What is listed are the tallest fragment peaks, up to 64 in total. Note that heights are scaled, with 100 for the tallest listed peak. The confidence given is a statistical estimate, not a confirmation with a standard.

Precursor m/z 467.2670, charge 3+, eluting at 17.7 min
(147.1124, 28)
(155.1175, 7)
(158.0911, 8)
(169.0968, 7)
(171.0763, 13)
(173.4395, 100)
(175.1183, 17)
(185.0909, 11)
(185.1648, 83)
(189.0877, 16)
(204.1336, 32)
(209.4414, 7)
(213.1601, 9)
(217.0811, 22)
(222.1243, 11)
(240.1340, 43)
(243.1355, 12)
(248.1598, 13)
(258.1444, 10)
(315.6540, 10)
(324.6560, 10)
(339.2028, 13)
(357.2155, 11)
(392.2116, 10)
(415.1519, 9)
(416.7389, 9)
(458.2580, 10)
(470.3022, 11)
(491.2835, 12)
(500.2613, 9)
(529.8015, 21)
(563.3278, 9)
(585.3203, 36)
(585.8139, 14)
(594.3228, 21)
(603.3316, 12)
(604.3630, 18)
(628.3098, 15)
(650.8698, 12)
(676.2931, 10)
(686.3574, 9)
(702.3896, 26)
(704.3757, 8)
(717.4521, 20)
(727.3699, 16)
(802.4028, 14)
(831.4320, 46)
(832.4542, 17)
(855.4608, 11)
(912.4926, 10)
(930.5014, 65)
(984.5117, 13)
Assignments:
147.1124 → y1 +K
204.1336 → y2 +G
702.3896 → y6
831.4320 → y7 +E
930.5014 → y8 +V
529.8015 → y9++ +K
594.3228 → y10++ +E
650.8698 → y11++ +I
213.1601 → b2 +VI
470.3022 → b4 +EK
912.4926 → y8-H2O
585.8139 → y10-NH3++
185.1648 → a2
240.1340 → int(EK-H2O)
243.1355 → int(IE)
258.1444 → int(EK)
339.2028 → int(EKV-H2O)
357.2155 → int(EKV)
Peptide: VIEKVEVRQDGK - almost certain
Formula: C60H106N18O20 | Calculated monoisotopic mass: 1398.7831 Da | Share of listed intensity explained: 47% | Backbone bonds with an ion: 8 of 11 | Protein: DNA primase (dnaG, Q18BX2) | Residues: 444-455 | Residues whose order the peaks leave open: V7-D10

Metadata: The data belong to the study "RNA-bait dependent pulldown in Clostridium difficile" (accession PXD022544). Source organism: Clostridioides difficile 630. RNA-binding proteins of Clostridium difficile strain 630 were captured from cell lysate with biotinylated bait RNAs on streptavidin beads and identified by mass spectrometry. Sample conditions: strain: 630; material: cell lysate; extract: RNA-bait pull-down eluate (streptavidin beads). Digestion of the proteins employed trypsin. Recorded with HCD fragmentation (instrument: Orbitrap Fusion).